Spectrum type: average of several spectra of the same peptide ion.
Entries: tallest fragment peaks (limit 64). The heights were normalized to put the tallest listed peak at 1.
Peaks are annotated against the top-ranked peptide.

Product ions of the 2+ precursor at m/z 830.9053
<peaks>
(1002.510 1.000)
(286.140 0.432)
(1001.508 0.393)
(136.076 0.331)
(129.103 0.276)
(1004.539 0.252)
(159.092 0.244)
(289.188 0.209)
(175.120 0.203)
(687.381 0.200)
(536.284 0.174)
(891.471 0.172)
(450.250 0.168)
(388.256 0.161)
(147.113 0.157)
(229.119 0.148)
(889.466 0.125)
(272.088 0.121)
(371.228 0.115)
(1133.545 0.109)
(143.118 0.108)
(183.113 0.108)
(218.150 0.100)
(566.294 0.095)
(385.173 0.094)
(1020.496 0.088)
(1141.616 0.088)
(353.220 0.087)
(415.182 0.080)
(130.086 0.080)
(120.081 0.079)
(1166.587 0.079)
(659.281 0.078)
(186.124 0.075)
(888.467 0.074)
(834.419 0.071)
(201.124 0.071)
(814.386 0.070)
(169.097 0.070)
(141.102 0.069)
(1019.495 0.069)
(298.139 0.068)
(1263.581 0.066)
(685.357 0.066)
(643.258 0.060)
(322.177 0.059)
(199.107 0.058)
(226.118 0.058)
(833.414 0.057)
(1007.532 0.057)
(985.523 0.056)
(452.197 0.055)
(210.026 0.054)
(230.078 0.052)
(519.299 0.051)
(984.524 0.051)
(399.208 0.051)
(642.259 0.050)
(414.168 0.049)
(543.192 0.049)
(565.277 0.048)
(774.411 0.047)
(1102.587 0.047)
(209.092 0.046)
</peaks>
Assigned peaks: y1 = 147.113; y2 = 218.150; y3 = 289.188; y4 = 388.256; y5 = 519.299; y7 = 687.381; y8 = 774.411; y9 = 888.467; y10 = 1019.495; y11 = 1133.545; b2 = 229.119; b3 = 286.140; y1-H2O = 129.103; y1-NH3 = 130.086; y4-NH3 = 371.228; y10-H2O = 1001.508; a2 = 201.124; internal-PA-CO = 141.102; internal-PA = 169.097; internal-PAMV = 399.208; internal-DGLE = 415.182; y10 iso1 = 1020.496
Proposed peptide: IDGLENMNSPAMVAAK (confidence 99%)
PTMs: none
Monoisotopic mass: 1659.7960 Da
Matched intensity: 38%
Order taken from the database: I1-D2, L4-E5, P10-A11

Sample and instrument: organism=Escherichia coli. Fragmented by HCD.